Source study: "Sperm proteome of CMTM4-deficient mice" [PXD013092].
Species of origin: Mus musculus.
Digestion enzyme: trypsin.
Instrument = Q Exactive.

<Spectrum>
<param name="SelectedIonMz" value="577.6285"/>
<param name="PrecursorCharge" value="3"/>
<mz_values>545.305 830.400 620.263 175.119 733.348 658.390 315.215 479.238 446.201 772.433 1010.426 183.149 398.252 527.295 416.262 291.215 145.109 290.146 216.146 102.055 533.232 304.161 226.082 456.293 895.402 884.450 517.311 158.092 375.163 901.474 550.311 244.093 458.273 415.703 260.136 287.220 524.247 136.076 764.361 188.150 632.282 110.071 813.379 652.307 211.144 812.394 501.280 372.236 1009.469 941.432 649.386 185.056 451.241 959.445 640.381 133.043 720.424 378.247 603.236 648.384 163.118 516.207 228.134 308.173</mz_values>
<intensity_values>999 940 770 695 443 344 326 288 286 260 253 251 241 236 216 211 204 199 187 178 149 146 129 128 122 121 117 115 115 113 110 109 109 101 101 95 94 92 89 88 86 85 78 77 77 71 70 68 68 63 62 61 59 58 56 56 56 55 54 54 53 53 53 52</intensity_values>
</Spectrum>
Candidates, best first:
* (+144.10)-AVTELNEPLSNEDR (confidence 99%)
Modifications: an iTRAQ 4-plex tag on the N-terminus | Elemental formula: C69[13C]3H119N20[15N]O28 | Share of listed intensity explained: 72% | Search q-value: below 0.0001 | Species: Mus musculus
Fragment matches: 102.055 (imm E), 145.109 (whole tag), 158.092 (y_1-NH3), 175.119 (y_1), 183.149 (internal-PL-CO), 188.150 (a_1), 211.144 (internal-PL), 216.146 (b_1), 226.082 (internal-NE-H2O), 228.134 (internal-LN), 244.093 (internal-NE), 287.220 (a_2), 290.146 (y_2), 315.215 (b_2), 398.252 (b_3-H2O), 415.703 (y_7^2), 416.262 (b_3), 516.207 (y_4-NH3), 517.311 (a_4), 527.295 (b_4-H2O), 533.232 (y_4), 545.305 (b_4), 603.236 (y_5-NH3), 620.263 (y_5), 640.381 (b_5-H2O), 658.390 (b_5), 733.348 (y_6), 772.433 (b_6), 812.394 (y_7-H2O), 813.379 (y_7-NH3), 830.400 (y_7), 884.450 (b_7-NH3), 901.474 (b_7), 941.432 (y_8-H2O), 959.445 (y_8)